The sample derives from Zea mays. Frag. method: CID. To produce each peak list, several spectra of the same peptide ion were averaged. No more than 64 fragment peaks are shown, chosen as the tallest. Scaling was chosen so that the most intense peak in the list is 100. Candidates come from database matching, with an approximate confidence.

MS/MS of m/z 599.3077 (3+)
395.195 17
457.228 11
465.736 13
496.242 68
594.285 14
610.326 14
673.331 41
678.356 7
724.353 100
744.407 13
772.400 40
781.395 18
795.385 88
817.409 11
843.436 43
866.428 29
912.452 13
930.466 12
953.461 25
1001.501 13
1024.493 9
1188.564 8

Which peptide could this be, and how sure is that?
YANRPAVASAADITYGR
Chance of being right: 0.99

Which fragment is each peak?
y3 at 395.195 | b9-NH3++ at 457.228 | b9++ at 465.736 | y4 at 496.242 | b12++ at 594.285 | b6 at 673.331 | y6 at 724.353 | a7 at 744.407 | b7 at 772.400 | y15++ at 781.395 | y7 at 795.385 | b8 at 843.436 | y8 at 866.428 | b9-H2O at 912.452 | b9 at 930.466 | y9 at 953.461 | b10 at 1001.501 | y10 at 1024.493

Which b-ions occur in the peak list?
b6, b7, b8, b9, b10 and b12.